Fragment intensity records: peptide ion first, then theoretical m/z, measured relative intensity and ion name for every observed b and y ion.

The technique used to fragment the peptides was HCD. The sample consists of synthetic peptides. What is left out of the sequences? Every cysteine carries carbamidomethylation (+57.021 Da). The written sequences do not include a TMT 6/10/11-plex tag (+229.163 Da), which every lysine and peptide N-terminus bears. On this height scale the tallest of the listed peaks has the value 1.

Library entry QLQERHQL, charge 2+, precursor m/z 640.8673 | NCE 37
-----
358.229  0.710 <b(1)>
397.219  0.710 <y(3)>
442.761  0.910 <b(5)^2>
471.313  0.380 <b(2)>
511.291  1.000 <b(6)^2>
553.320  0.800 <y(4)>
575.320  0.610 <b(7)^2>
599.371  0.700 <b(3)>
728.414  0.610 <b(4)>
810.422  0.420 <y(6)>
884.515  0.410 <b(5)>
923.506  0.940 <y(7)>
-----

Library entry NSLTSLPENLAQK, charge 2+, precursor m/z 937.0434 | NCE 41
-----
344.213  0.670 <b(1)>
376.276  0.660 <y(1)>
431.245  1.000 <b(2)>
504.334  0.430 <y(2)>
544.329  0.610 <b(3)>
575.371  0.390 <y(3)>
645.377  0.660 <b(4)>
688.456  0.070 <y(4)>
732.409  0.770 <b(5)>
802.498  0.120 <y(5)>
845.493  0.260 <b(6)>
931.541  0.030 <y(6)>
1028.594  0.260 <y(7)>
1071.588  0.040 <b(8)>
1141.678  0.030 <y(8)>
1185.631  0.040 <b(9)>
1228.710  0.020 <y(9)>
-----

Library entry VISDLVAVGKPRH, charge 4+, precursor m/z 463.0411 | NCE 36
-----
156.077  0.060 <y(1)>
308.198  0.010 <y(6)^3>
329.239  0.120 <b(1)>
383.748  0.010 <y(4)^2>
409.231  0.050 <y(3)>
412.259  0.220 <y(5)^2>
442.323  0.090 <b(2)>
461.793  0.270 <y(6)^2>
497.311  1.000 <y(7)^2>
529.355  0.040 <b(3)>
546.846  0.280 <y(8)^2>
603.388  0.020 <y(9)^2>
644.382  0.920 <b(4)>
660.901  0.010 <y(10)^2>
757.466  0.380 <b(5)>
823.510  0.010 <y(5)>
856.534  0.030 <b(6)>
927.571  0.010 <b(7)>
-----

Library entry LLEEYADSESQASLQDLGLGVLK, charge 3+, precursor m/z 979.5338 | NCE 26
-----
343.254  0.041 <b(1)>
376.276  0.630 <y(1)>
456.338  0.041 <b(2)>
489.360  0.753 <y(2)>
585.381  0.041 <b(3)>
586.366  0.068 <y(9)^2>
588.428  0.247 <y(3)>
645.450  1.000 <y(4)>
714.424  0.123 <b(4)>
758.534  0.123 <y(5)>
815.555  0.671 <y(6)>
877.487  0.110 <b(5)>
928.639  0.096 <y(7)>
948.524  0.247 <b(6)>
1043.666  0.123 <y(8)>
1063.551  0.178 <b(7)>
1171.725  0.123 <y(9)>
1279.625  0.110 <b(9)>
1366.658  0.055 <b(10)>
1494.716  0.055 <b(11)>
1565.753  0.055 <b(12)>
-----

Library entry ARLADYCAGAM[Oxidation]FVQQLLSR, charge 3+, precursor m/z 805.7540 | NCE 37
-----
175.119  0.180 <y(1)>
229.158  0.060 <b(2)^2>
262.151  0.130 <y(2)>
301.207  0.010 <b(1)>
321.218  0.040 <b(4)^2>
375.235  0.120 <y(3)>
378.732  1.000 <b(5)^2>
457.308  0.020 <b(2)>
460.264  0.070 <b(6)^2>
488.319  0.130 <y(4)>
540.279  0.320 <b(7)^2>
575.797  0.210 <b(8)^2>
604.308  0.620 <b(9)^2>
616.378  0.200 <y(5)>
639.827  0.580 <b(10)^2>
641.430  0.010 <b(4)>
713.344  0.270 <b(11)^2>
744.436  0.400 <y(6)>
756.457  0.190 <b(5)>
786.879  0.100 <b(12)^2>
836.413  0.040 <b(13)^2>
843.505  0.280 <y(7)>
900.442  0.020 <b(14)^2>
919.520  0.030 <b(6)>
964.471  0.020 <b(15)^2>
990.573  0.240 <y(8)>
1079.551  0.030 <b(7)>
1137.609  0.020 <y(9)>
1150.588  0.030 <b(8)>
1207.609  0.050 <b(9)>
1265.667  0.020 <y(11)>
1278.646  0.040 <b(10)>
-----

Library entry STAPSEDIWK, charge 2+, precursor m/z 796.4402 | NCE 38
-----
317.202  0.470 <b(1)>
376.276  0.960 <y(1)>
418.250  0.890 <b(2)>
489.287  1.000 <b(3)>
552.300  0.040 <y(7)^2>
562.355  0.800 <y(2)>
586.340  0.040 <b(4)>
673.372  0.100 <b(5)>
675.439  0.620 <y(3)>
790.466  0.210 <y(4)>
802.414  0.140 <b(6)>
917.441  0.920 <b(7)>
919.509  0.070 <y(5)>
1006.541  0.110 <y(6)>
1030.525  0.240 <b(8)>
1103.593  0.600 <y(7)>
1174.631  0.130 <y(8)>
1216.605  0.090 <b(9)>
1275.678  0.090 <y(9)>
-----

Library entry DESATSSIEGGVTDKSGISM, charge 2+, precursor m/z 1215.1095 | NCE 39
-----
345.197  1.000 <b(1)>
474.240  0.700 <b(2)>
561.272  0.710 <b(3)>
632.309  0.630 <b(4)>
705.361  0.180 <y(12)^2>
733.357  0.410 <b(5)>
820.389  0.330 <b(6)>
851.486  0.600 <y(6)>
907.421  0.410 <b(7)>
966.513  0.100 <y(7)>
968.499  0.090 <b(15)^2>
1012.015  0.060 <b(16)^2>
1020.505  0.140 <b(8)>
1040.526  0.090 <b(17)^2>
1067.560  0.120 <y(8)>
1097.068  0.060 <b(18)^2>
1149.547  0.230 <b(9)>
1166.629  0.040 <y(9)>
1206.569  0.100 <b(10)>
1263.590  0.110 <b(11)>
1280.672  0.140 <y(11)>
1362.659  0.050 <b(12)>
1409.714  0.050 <y(12)>
1578.733  0.080 <b(14)>
-----